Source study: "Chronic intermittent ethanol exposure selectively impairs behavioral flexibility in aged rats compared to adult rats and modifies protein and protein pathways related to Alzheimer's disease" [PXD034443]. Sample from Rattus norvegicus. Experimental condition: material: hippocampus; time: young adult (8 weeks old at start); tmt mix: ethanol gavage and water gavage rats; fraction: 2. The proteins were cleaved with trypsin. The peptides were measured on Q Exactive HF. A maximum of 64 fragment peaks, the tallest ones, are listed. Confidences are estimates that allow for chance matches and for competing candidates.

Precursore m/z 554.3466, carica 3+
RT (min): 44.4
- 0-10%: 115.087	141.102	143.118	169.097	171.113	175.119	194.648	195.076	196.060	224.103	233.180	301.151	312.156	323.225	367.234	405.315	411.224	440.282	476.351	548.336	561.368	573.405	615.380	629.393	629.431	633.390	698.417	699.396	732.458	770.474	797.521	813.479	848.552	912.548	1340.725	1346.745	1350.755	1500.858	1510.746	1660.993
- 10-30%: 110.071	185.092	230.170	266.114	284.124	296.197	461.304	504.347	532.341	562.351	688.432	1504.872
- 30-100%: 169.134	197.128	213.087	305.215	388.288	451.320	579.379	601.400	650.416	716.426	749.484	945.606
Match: DPAK[TMTpro]PVVAQK[TMTpro] [0.99]
Modified residues: a TMTpro tag on K4 and a TMTpro tag on K10
Chemical formula: C63[13C]14H131N15[15N]4O20
Monoisotopic mass: 1660.0169 Da
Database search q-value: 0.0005
Residues the ladder does not order: D1-P2
Ion assignments: 141.102 [int PA-CO], 143.118 [int VA-CO], 169.097 [int PA], 169.134 [int PV-CO], 171.113 [int VA], 185.092 [a2], 195.076 [b2-H2O], 197.128 [int PV], 213.087 [b2], 266.114 [b3-H2O], 284.124 [b3], 296.197 [int PVV], 305.215 [intact tag], 367.234 [int PVVA], 451.320 [y1], 476.351 [int AK[TMTpro]-CO], 504.347 [int AK[TMTpro]], 561.368 [y2-H2O], 562.351 [y2-NH3], 579.379 [y2], 601.400 [int PAK[TMTpro]], 629.431 [int K[TMTpro]PV], 633.390 [y3-NH3], 650.416 [y3], 688.432 [a4], 698.417 [b4-H2O], 699.396 [b4-NH3], 716.426 [b4], 732.458 [y4-NH3], 749.484 [y4], 797.521 [int PAK[TMTpro]PV], 813.479 [b5], 848.552 [y5], 912.548 [b6], 945.606 [y6]